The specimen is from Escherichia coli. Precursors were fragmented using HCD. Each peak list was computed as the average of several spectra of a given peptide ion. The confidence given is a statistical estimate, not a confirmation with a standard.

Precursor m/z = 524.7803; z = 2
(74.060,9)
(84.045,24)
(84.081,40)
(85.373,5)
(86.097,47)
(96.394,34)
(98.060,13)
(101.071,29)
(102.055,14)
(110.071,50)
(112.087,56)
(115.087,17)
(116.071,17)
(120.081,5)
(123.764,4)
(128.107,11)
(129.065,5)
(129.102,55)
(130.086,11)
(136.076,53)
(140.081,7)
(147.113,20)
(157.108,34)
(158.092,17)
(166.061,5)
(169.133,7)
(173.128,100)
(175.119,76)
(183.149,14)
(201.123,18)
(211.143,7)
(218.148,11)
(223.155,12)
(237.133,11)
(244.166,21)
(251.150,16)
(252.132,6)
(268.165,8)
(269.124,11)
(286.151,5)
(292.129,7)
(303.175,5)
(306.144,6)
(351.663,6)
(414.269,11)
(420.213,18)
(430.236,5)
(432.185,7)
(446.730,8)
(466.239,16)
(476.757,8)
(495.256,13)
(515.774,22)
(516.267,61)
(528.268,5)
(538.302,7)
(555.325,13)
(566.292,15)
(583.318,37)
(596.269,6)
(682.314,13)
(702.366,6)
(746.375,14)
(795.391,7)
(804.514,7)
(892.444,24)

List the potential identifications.
RPLSEYQR
Probability: 0.99

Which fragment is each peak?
{"Imm-E-H2O": 84.045, "Imm-L/I": 86.097, "Imm-Q": 101.071, "Imm-E": 102.055, "Imm-R-NH3": 112.087, "Imm-Y": 136.076, "y1-H2O": 157.108, "y1-NH3": 158.092, "y1": 175.119, "b2-NH3": 237.133, "y2-NH3": 286.151, "y2": 303.175, "y7++": 446.730, "y3": 466.239, "precursor-H2O++": 515.774, "precursor-NH3++": 516.267, "a5": 555.325, "b5-NH3": 566.292, "b5": 583.318, "y5": 682.314, "b6": 746.375, "y6": 795.391, "y7": 892.444}

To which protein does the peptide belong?
DNA polymerase II (polB, P21189), residues 690 to 697.

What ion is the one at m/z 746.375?
It is b6 at m/z 746.375: the first 6 residues (RPLSEY), charge 1+.